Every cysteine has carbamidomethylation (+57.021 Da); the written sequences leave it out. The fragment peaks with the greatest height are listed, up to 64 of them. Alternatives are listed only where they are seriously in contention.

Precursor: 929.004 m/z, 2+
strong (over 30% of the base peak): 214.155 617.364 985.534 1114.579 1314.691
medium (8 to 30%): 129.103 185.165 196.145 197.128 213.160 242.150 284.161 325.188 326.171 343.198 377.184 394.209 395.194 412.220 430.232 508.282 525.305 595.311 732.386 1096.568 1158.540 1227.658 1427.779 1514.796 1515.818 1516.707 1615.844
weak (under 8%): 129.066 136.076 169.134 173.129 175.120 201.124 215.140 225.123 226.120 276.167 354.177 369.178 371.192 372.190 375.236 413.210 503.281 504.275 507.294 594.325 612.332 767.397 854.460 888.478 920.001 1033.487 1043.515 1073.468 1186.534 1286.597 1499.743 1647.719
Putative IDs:
1. QITSISIEPGVDIEVTR | 99%
Calculated monoisotopic mass: 1855.9891 Da; Matched intensity: 67%; Cleavages seen: 14 of 16; Order not shown by the fragments: Q1-I2, G10-V11
Peak annotations:
173.129: internal SI-CO
175.120: y1
197.128: internal IT-H2O
201.124: internal SI
214.155: a2
215.140: internal IT
225.123: b2-NH3
242.150: b2
276.167: y2
325.188: b3-H2O
326.171: b3-NH3
343.198: b3
369.178: internal PGVD
375.236: y3
412.220: b4-H2O
413.210: b4-NH3
430.232: b4
504.275: y4
525.305: b5-H2O
612.332: b6-H2O
617.364: y5
732.386: y6
854.460: b8-H2O
888.478: y8
920.001: parent-H2O²⁺
985.534: y9
1096.568: y10-H2O
1114.579: y10
1227.658: y11
1314.691: y12
1427.779: y13
1514.796: y14
1615.844: y15

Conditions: The enzyme used for digestion was trypsin. Tandem mass spectra were obtained by HCD.